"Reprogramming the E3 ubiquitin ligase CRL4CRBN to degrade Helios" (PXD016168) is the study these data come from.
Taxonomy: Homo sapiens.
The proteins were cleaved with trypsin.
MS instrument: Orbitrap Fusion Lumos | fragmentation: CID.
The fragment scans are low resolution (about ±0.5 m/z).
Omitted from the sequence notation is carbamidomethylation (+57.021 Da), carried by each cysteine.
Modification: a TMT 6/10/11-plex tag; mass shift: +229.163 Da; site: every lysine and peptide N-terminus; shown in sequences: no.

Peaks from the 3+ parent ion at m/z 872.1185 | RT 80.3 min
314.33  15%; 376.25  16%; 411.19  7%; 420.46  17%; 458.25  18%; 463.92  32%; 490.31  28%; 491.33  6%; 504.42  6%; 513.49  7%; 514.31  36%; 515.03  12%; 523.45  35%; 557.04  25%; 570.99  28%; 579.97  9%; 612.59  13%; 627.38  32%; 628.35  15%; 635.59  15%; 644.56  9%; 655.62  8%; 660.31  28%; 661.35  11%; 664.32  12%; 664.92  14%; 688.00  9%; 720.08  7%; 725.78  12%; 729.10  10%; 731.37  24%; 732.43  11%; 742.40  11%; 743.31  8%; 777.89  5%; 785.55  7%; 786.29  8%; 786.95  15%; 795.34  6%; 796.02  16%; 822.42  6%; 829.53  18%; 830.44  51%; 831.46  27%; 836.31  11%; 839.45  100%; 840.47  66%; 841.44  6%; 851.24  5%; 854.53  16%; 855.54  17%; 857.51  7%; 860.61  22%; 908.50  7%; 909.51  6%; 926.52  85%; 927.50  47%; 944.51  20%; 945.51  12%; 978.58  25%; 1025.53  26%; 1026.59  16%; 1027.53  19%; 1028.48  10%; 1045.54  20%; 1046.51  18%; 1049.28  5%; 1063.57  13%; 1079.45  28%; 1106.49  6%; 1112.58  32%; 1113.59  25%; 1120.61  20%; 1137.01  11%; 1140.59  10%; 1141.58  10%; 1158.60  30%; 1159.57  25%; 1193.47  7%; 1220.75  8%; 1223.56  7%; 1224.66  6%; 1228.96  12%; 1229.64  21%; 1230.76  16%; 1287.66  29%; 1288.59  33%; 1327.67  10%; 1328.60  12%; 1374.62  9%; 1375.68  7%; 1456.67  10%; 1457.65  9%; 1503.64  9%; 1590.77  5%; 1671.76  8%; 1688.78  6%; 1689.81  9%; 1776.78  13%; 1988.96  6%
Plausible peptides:
* LDSDAVNTIESQSVSPDHNK - 0.99
Elemental formula: C104[13C]8H182N28[15N]2O41
Precursor mass error: +1.9 ppm
Explained intensity: 66%
Backbone bonds with an ion: 18 of 19
Assigned peaks: 376.25: y1; 490.31: y2; 627.38: y3; 314.33: y3 2+; 742.40: y4; 839.45: y5; 420.46: y5 2+; 926.52: y6; 463.92: y6 2+; 1025.53: y7; 513.49: y7 2+; 1112.58: y8; 557.04: y8 2+; 1327.67: y10; 664.32: y10 2+; 1456.67: y11; 729.10: y11 2+; 785.55: y12 2+; 1079.45: y18 2+; 1137.01: y19 2+; 458.25: b2; 660.31: b4; 731.37: b5; 830.44: b6; 944.51: b7; 1045.54: b8; 523.45: b8 2+; 1158.60: b9; 579.97: b9 2+; 1287.66: b10; 644.56: b10 2+; 1374.62: b11; 688.00: b11 2+; 795.34: b13 2+; 1688.78: b14; 822.42: y5-NH3; 908.50: y6-H2O; 1223.56: y9-NH3; 1027.53: b8-H2O; 1140.59: b9-H2O; 491.33: y2 M+1; 628.35: y3 M+1; 661.35: b4 M+1; 732.43: b5 M+1; 831.46: b6 M+1; 840.47: y5 M+1; 927.50: y6 M+1; 945.51: b7 M+1; 1026.59: y7 M+1; 1113.59: y8 M+1; 1159.57: b9 M+1; 1224.66: y9-NH3 M+1; 1375.68: b11 M+1; 1457.65: y11 M+1